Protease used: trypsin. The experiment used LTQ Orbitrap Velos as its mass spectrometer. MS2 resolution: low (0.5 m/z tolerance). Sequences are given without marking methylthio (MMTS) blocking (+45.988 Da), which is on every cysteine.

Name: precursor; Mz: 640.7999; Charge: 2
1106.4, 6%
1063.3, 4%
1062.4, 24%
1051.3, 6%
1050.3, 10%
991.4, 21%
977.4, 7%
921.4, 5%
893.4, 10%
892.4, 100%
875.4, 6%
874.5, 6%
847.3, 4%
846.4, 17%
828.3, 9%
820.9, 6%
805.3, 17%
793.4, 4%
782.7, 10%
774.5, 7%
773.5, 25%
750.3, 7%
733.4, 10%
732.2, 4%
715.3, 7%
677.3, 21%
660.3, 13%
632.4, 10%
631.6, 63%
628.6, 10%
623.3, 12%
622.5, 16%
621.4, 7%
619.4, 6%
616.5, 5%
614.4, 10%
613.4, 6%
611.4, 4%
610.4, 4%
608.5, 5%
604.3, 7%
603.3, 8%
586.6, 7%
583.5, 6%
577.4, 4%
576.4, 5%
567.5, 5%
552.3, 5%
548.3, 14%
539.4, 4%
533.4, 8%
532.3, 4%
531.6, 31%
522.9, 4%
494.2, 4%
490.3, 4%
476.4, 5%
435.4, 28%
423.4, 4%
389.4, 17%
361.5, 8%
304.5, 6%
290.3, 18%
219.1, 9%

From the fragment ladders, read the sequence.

Taking the precursor at m/z 640.7999 with its charge of 2+, we get a neutral mass of 1279.585 Da.

y series, read from the C-terminus, beginning at water plus a proton (19.018):
y ion 435.4: +416.4 = a stretch that the mass alone does not identify
y ion 548.3: +112.9 = L/I
y ion 677.3: +129.0 = E
y ion 805.3: +128.0 = K/Q
y ion 892.4: +87.1 = S
y ion 991.4: +99.0 = V
y ion 1062.4: +71.0 = A
Final y -> MH+: 218.2 = tentatively A + F, or A + M(+15.99), or M + S, order unknown

The b ladder begins at 1.007 (a proton) and is read from the N-terminus:
b2 219.1: +218.1 = tentatively A + F, or A + M(+15.99), or M + S, order unknown
b3 290.3: +71.2 = A
b4 389.4: +99.1 = V
b5 476.4: +87.0 = S
b7 733.4: +257.0 = tentatively A + W, or E + K/Q, or R + T, order unknown
b8 846.4: +113.0 = L/I
b9 977.4: +131.0 = M
b10 1106.4: +129.0 = E
Interval from the last b ion to the full peptide (MH+ less H2O): 156.2 = R

Partial sequence: <218.1>AVS(K/Q)ELMER. Leu and Ile weigh the same, so both are written L.

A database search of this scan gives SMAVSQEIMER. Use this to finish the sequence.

SM accounts for the 218.1 gap (calc. 218.073).
Calculated mass 1279.590 Da; observed 1279.585 Da.

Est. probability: 99%
Labelled peaks: 219.1 is b2, 290.3 is b3, 389.4 is b4, 435.4 is y3, 476.4 is b5, 531.6 is y9^2, 548.3 is y4, 576.4 is a6, 631.6 is parent-18^2, 660.3 is y5-17, 677.3 is y5, 715.3 is b7-18, 733.4 is b7, 805.3 is y6, 828.3 is b8-18, 846.4 is b8, 847.3 is b8 13C, 874.5 is y7-18, 892.4 is y7, 893.4 is y7 13C, 977.4 is b9, 991.4 is y8, 1062.4 is y9, 1063.3 is y9 13C, 1106.4 is b10